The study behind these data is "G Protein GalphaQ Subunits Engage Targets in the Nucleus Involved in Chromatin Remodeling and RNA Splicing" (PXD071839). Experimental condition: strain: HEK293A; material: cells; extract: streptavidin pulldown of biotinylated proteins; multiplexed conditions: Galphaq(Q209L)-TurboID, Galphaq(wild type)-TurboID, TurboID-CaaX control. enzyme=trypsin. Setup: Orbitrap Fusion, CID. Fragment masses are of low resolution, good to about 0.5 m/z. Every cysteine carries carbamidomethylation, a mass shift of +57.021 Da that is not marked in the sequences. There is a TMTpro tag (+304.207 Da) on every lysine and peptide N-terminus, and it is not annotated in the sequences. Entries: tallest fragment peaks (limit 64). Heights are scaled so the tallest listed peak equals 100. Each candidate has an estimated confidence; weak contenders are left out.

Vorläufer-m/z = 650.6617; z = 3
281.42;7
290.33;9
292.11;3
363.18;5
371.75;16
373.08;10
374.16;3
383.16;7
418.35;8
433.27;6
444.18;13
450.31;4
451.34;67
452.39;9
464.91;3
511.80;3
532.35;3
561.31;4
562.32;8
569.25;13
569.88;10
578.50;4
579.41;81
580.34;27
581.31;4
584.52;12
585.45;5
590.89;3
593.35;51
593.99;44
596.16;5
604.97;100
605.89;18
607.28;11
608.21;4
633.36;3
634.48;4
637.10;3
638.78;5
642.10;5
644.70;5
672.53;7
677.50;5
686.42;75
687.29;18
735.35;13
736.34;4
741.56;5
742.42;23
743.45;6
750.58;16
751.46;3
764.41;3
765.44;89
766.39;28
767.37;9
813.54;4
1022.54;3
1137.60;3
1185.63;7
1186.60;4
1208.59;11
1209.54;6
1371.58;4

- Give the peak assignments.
  451.34 [y1], 579.41 [y2], 290.33 [y2 2+], 742.42 [y3], 371.75 [y3 2+], 813.54 [y4], 464.91 [y5 2+], 1185.63 [y7], 593.35 [y7 2+], 433.27 [b1], 765.44 [b4], 1022.54 [b6], 511.80 [b6 2+], 1137.60 [b7], 569.25 [b7 2+], 1208.59 [b8], 604.97 [b8 2+], 1371.58 [b9], 584.52 [y7-H2O 2+], 562.32 [b2-H2O], 750.58 [b10 2+ or y10-H2O 2+], 452.39 [y1 isotope], 743.45 [y3 isotope], 766.39 [b4 isotope], 1186.60 [y7 isotope], 1209.54 [b8 isotope]

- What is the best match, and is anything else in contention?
  QM[Oxidation]GQPCDAYQK 99%

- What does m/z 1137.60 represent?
  The identity of the m/z 1137.60 peak is b7: the first 7 residues (QMGQPCD), charge 1+.

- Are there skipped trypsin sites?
  None.